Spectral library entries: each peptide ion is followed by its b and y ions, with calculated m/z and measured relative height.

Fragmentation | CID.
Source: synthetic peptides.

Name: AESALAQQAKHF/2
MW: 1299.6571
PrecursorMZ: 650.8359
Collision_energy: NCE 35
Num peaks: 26
201.09 49 b2
288.12 85 b3
303.15 451 y2
359.16 73 b4
379.70 134 y6^2
415.22 85 y7^2
431.24 122 y3
472.24 292 b5
499.77 12 b10^2
502.28 256 y4
507.28 195 y9^2
543.28 219 b6
550.80 999 y10^2
568.30 743 b11^2
615.32 146 y11^2
630.34 244 y5
671.34 97 b7
758.39 183 y6
799.39 97 b8
829.43 792 y7
870.43 171 b9
942.52 292 y8
998.53 171 b10
1013.55 37 y9
1100.58 110 y10
1135.59 12 b11

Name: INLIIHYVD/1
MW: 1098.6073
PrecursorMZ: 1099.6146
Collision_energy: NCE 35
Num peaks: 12
341.22 10 b3
396.18 10 y3
454.30 40 b4
533.24 180 y4
567.39 20 b5
646.32 100 y5
704.45 340 b6
759.40 20 y6
867.51 999 b7
872.49 40 y7
966.58 949 b8
986.53 20 y8

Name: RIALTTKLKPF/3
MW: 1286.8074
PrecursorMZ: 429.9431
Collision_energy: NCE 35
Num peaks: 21
166.09 140 y1
263.14 130 y2
278.18 10 b5^2
316.71 20 y5^2
341.23 70 b3
367.23 60 y6^2
391.23 60 y3
392.76 20 b7^2
417.76 210 y7^2
449.30 30 b8^2
454.31 70 b4
504.32 80 y4
513.35 90 b9^2
555.36 40 b5
561.87 999 b10^2
566.36 20 y10^2
632.41 40 y5
656.41 50 b6
733.46 20 y6
784.50 10 b7
897.59 20 b8

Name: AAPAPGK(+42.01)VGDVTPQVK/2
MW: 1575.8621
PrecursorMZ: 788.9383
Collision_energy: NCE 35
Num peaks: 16
311.17 20 b4
471.29 70 y4
572.34 30 y5
633.86 460 y12^2
635.35 40 b7
671.41 20 y6
717.90 999 y14^2
734.42 50 b8
753.42 10 y15^2
843.46 90 y8
906.47 20 b10
942.53 60 y9
1005.54 30 b11
1106.58 70 b12
1266.71 180 y12
1430.76 10 b15

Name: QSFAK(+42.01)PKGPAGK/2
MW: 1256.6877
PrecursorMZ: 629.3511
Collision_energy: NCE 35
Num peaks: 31
204.13 120 y2
216.10 100 b2
275.17 70 y3
279.17 20 y6^2
327.70 140 y7^2
351.18 10 b6^2
363.17 240 b3
372.22 200 y4
412.75 270 y8^2
415.23 20 b7^2
429.25 420 y5
434.20 330 b4
443.74 80 b8^2
448.27 110 y9^2
492.27 90 b9^2
521.81 999 y10^2
556.30 549 b11^2
557.34 110 y6
565.32 819 y11^2
604.31 90 b5
654.39 40 y7
701.36 40 b6
824.50 779 y8
829.46 140 b7
886.48 230 b8
895.54 559 y9
983.53 50 b9
1042.60 400 y10
1054.57 100 b10
1111.59 390 b11
1129.64 150 y11

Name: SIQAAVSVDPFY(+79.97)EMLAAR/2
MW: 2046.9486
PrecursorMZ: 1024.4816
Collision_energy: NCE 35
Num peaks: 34
317.19 20 y3
400.22 20 b4
430.28 20 y4
471.26 80 b5
561.32 30 y5
570.32 80 b6
589.26 20 y9^2
646.77 10 y10^2
657.36 40 b7
690.36 70 y6
739.82 50 y12^2
756.43 60 b8
789.36 300 y13^2
860.39 80 y15^2
871.45 90 b9
924.42 120 y16^2
933.39 40 y7
968.50 140 b10
980.97 70 y17^2
1080.46 60 y8
1115.57 40 b11
1177.51 390 y9
1292.54 999 y10
1358.60 20 b12
1391.61 150 y11
1478.64 569 y12
1487.65 30 b13
1577.71 120 y13
1618.69 20 b14
1648.74 50 y14
1719.78 30 y15
1731.77 30 b15
1802.81 40 b16
1873.84 30 b17

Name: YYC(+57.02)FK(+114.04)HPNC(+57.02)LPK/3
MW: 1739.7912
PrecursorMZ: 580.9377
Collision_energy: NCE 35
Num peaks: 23
244.17 20 y2
327.13 60 b2
357.25 10 y3
364.69 50 y6^2
433.22 30 y7^2
438.69 10 b5^2
487.16 50 b3
507.22 70 b6^2
517.28 20 y4
554.29 100 y8^2
555.74 40 b7^2
612.77 30 b8^2
627.82 200 y9^2
631.32 20 y5
634.23 10 b4
692.78 20 b9^2
707.84 999 y10^2
728.38 80 y6
749.32 50 b10^2
789.37 190 y11^2
865.43 20 y7
876.37 10 b5
1013.43 30 b6

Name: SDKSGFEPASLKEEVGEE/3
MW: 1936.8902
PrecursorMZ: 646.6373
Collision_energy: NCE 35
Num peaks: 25
334.12 80 y3
376.17 10 b7^2
424.69 20 b8^2
433.19 70 y4
460.21 60 b9^2
503.73 30 b10^2
510.25 20 y9^2
560.27 50 b11^2
562.24 10 y5
594.29 130 y11^2
622.28 20 b6
624.32 50 b12^2
688.84 30 b13^2
691.28 50 y6
751.33 90 b7
753.36 300 b14^2
802.89 829 b15^2
804.38 110 y15^2
819.37 80 y7
831.40 160 b16^2
895.93 999 b17^2
919.42 20 b9
932.46 20 y8
1019.49 40 y9
1119.53 10 b11